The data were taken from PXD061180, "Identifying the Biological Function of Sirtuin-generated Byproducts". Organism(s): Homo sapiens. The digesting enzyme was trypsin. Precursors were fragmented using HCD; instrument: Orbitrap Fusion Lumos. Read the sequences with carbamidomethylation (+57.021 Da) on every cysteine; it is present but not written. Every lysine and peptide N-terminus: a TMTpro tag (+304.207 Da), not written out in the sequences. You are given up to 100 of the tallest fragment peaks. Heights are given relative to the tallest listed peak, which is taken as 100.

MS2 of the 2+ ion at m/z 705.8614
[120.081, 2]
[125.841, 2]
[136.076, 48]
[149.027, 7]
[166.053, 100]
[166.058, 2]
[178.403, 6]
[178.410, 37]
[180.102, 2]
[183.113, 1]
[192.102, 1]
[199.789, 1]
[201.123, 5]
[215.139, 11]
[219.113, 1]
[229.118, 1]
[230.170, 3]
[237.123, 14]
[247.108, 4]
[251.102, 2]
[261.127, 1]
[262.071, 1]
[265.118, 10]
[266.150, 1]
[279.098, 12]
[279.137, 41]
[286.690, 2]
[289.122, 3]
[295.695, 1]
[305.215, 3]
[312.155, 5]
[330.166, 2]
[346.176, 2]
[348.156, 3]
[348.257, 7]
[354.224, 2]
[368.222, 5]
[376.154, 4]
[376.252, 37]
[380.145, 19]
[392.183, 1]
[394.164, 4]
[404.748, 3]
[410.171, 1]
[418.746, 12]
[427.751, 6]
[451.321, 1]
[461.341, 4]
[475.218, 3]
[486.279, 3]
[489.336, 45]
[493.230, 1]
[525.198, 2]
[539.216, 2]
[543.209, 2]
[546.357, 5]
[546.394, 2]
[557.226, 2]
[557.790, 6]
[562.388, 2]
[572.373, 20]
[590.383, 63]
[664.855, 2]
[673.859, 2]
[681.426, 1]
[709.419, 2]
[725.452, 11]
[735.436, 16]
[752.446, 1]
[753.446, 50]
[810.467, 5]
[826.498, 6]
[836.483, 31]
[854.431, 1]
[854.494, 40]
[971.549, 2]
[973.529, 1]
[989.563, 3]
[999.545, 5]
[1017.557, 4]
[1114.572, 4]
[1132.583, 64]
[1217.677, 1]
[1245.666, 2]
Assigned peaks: 166.053 [y1], 279.137 [y2], 394.164 [y3], 557.226 [y4], 376.252 [b1], 489.336 [b2], 590.383 [b3], 753.446 [b4], 854.494 [b5], 1017.557 [b6], 1132.583 [b7], 1245.666 [b8], 215.139 [y2-64], 261.127 [y2-18], 330.166 [y3-64], 376.154 [y3-18], 493.230 [y4-64], 539.216 [y4-18], 572.373 [b3-18], 735.436 [b4-18], 836.483 [b5-18], 999.545 [b6-18], 1114.572 [b7-18], 348.257 [a1], 461.341 [a2], 562.388 [a3], 725.452 [a4], 826.498 [a5], 989.563 [a6], 1217.677 [a8], 673.859 [precursor-64^2+], 201.123 [internal-DL-28], 229.118 [internal-DL], 237.123 [internal-TY-28], 247.108 [internal-TY-18], 251.102 [internal-YD-28], 265.118 [internal-TY], 279.098 [internal-YD], 380.145 [internal-TYD], 392.183 [internal-YDL], 543.209 [internal-YTYD], 136.076 [Imm-Y], 305.215 [whole tag]
Putative peptide: AITYTYDLM(+15.99)
Confidence in the match: near certain, 99%
Mods: oxidation on M9; Chemical formula: C58[13C]7H100N10[15N]2O20S; Precursor mass error: +0.7 ppm; Cleavages seen: 8 of 8; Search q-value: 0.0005; From protein: Tetratricopeptide repeat protein 19, mitochondrial (TTC19, Q6DKK2); Position in protein: 134-142; Taxon: Homo sapiens; Neutral mass: 1409.708 Da; Order taken from the database: none